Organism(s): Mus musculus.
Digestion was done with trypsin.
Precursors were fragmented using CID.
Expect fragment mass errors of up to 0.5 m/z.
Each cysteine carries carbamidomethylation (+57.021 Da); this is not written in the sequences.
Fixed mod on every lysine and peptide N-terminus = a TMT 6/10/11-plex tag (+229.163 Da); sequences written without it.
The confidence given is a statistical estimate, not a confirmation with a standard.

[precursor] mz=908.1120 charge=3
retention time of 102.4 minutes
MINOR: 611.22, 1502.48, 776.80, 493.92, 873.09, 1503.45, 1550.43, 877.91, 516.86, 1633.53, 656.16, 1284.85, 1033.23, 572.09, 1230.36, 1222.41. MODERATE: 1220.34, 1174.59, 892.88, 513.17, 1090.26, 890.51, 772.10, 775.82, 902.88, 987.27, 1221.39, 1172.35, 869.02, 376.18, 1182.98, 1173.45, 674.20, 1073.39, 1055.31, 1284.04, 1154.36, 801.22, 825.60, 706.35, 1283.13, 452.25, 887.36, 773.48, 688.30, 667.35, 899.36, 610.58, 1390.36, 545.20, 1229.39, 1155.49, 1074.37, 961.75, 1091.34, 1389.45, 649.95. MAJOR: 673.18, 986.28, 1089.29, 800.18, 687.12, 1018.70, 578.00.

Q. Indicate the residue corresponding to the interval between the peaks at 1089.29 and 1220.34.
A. The gap amounts to 131.05; the matching residue is methionine (M) at residue mass 131.04.

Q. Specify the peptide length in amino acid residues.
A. 19 residues in total.

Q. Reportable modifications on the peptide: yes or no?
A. No, none to report.

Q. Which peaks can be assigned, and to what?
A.
673.18  y3
986.28  b6
1089.29  y7
800.18  b5
687.12  b4
1018.70  y15²⁺
1220.34  y8
513.17  y2
1090.26  y7+i
772.10  y4
775.82  y11²⁺
987.27  b6+i
1221.39  y8+i
1172.35  b8
869.02  y13²⁺
376.18  y1
1182.98  y18²⁺
1173.45  b8+i
674.20  y3+i
1073.39  b7
1055.31  b7-H2O
1154.36  b8-H2O
801.22  b5+i
825.60  y12²⁺
452.25  y5²⁺
688.30  b4+i
667.35  y9²⁺
610.58  y8²⁺
545.20  y7²⁺
1229.39  b9
1155.49  b8-H2O+i
1074.37  b7+i
961.75  y14²⁺
1389.45  b10
1502.48  b11
1503.45  b11+i
1550.43  y11
1633.53  b12
656.16  y3-NH3
572.09  b3
1230.36  b9+i

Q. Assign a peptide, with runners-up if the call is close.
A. ENVDLWSVGCIMGEMVCHK 99%

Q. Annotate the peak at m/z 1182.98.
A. m/z 1182.98 is labelled y18²⁺, which refers to the last 18 residues (NVDLWSVGCIMGEMVCHK), charge 2+.